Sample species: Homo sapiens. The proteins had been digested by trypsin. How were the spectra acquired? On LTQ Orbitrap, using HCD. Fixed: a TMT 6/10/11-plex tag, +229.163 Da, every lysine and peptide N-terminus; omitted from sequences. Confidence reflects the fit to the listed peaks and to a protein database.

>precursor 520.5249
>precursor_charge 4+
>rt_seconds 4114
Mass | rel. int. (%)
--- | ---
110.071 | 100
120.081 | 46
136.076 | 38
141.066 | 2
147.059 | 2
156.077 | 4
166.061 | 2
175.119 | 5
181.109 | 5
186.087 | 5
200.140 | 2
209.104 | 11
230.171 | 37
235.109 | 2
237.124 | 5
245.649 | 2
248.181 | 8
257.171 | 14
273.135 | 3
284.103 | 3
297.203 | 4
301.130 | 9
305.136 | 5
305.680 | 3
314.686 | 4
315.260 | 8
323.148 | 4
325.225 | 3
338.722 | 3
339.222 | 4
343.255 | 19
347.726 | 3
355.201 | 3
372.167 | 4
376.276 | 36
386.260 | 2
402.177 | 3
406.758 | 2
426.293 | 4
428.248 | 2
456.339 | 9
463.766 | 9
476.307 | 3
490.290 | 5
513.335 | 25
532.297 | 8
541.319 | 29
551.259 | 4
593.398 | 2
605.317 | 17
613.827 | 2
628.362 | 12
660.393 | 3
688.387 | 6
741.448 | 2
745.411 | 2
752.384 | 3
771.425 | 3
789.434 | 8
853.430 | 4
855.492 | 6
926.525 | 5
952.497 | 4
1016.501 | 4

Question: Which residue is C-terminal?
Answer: It is lysine (K).

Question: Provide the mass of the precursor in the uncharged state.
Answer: A neutral mass of 2078.070 Da follows from (m/z − 1.00728) × 4.

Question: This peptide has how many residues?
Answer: Its length is 13 residues.

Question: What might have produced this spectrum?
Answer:
1) LM[Oxidation]DFTYHANIDHK - high, 99%

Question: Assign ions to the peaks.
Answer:
| m/z | ion |
|---|---|
| 376.276 | y1 |
| 513.335 | y2 |
| 257.171 | y2²⁺ |
| 628.362 | y3 |
| 314.686 | y3²⁺ |
| 741.448 | y4 |
| 855.492 | y5 |
| 428.248 | y5²⁺ |
| 926.525 | y6 |
| 463.766 | y6²⁺ |
| 532.297 | y7²⁺ |
| 355.201 | y7³⁺ |
| 613.827 | y8²⁺ |
| 343.255 | b1 |
| 490.290 | b2 |
| 605.317 | b3 |
| 752.384 | b4 |
| 853.430 | b5 |
| 1016.501 | b6 |
| 305.680 | y3-H2O²⁺ |
| 426.293 | b2-CH4SO |
| 541.319 | b3-CH4SO |
| 688.387 | b4-CH4SO |
| 789.434 | b5-CH4SO |
| 952.497 | b6-CH4SO |
| 315.260 | a1 |
| 181.109 | HA-CO internal |
| 186.087 | AN internal |
| 209.104 | HA internal |
| 273.135 | YH-CO internal |
| 301.130 | YH internal |
| 323.148 | HAN internal |
| 372.167 | YHA internal |
| 402.177 | TYH internal |
| 110.071 | imm H |
| 120.081 | imm F |
| 136.076 | imm Y |
| 230.171 | cleaved tag |

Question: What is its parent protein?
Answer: Zinc finger CCCH domain-containing protein 7A (ZC3H7A, Q8IWR0), residues 457 to 469.